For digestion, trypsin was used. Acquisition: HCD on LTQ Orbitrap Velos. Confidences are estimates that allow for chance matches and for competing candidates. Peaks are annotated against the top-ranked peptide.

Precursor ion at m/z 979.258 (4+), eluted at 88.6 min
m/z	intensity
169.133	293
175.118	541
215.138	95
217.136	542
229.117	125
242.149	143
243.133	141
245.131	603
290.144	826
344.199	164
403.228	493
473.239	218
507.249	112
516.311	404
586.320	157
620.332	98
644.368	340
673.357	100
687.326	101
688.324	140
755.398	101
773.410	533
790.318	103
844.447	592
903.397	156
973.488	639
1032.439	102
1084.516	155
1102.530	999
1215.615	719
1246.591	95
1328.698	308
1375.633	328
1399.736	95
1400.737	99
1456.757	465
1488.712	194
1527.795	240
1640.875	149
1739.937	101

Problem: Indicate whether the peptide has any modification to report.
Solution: No, none to report.

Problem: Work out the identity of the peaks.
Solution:
  1102.53 y9
  290.14 y2
  1215.62 y10
  973.49 y8
  245.13 b2
  844.45 y7
  217.14 a2
  175.12 y1
  773.41 y6
  403.23 y3
  1456.76 y13
  516.31 y4
  644.37 y5
  1375.63 b12
  1328.70 y11
  1527.80 y14
  473.24 b4
  1488.71 b13
  344.20 b3
  586.32 b5
  1084.52 y9-H2O
  1640.88 y15
  242.15 internal-QL
  243.13 internal-EL
  688.32 b12²⁺
  229.12 internal-VE
  1739.94 y16
  755.40 y6-H2O
  673.36 b6
  1400.74 y12 isotope
  215.14 internal-EL-CO
  1399.74 y12
  1246.59 b11

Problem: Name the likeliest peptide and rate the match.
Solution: LMVELSKSQDDEIGDGTTGVVVLAGALLEEAEQLLDR
Confidence in the match: high

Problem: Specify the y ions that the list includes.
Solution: y1, y2, y3, y4, y5, y6, y7, y8, y9, y10, y11, y12, y13, y14, y15 and y16.

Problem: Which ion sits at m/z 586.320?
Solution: m/z 586.320 = b5; the first 5 residues (LMVEL), charge 1+.